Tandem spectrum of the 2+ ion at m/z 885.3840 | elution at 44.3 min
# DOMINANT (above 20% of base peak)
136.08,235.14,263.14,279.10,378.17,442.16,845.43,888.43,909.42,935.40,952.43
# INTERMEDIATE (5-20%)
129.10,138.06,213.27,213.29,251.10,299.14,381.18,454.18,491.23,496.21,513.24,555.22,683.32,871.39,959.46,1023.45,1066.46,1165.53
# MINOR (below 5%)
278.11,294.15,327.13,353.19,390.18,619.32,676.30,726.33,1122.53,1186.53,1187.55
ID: VYDYYNPEK(+43.01)TC(+57.02)M(+15.99)K, moderate
Assigned peaks: 129.10 -> y1-H2O, 136.08 -> immonium Y, 235.14 -> a2, 251.10 -> int. YD-CO, 263.14 -> b2, 278.11 -> int. YN, 279.10 -> int. YD, 294.15 -> y2, 299.14 -> int. YY-CO, 327.13 -> int. YY, 378.17 -> b3, 390.18 -> y3-CH4SO, 442.16 -> int. YDY, 454.18 -> y3, 491.23 -> y4-CH4SO, 555.22 -> y4, 726.33 -> y5, 888.43 -> y7-CH4SO, 935.40 -> y7-NH3, 952.43 -> y7, 1066.46 -> y8, 1165.53 -> y9-CH4SO

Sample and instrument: Source organism: Dreissena polymorpha. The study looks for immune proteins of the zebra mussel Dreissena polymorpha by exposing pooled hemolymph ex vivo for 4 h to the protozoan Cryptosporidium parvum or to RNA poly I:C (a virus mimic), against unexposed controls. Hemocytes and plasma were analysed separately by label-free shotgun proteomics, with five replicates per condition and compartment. Proteolytic enzyme: trypsin. The data come from Q Exactive HF.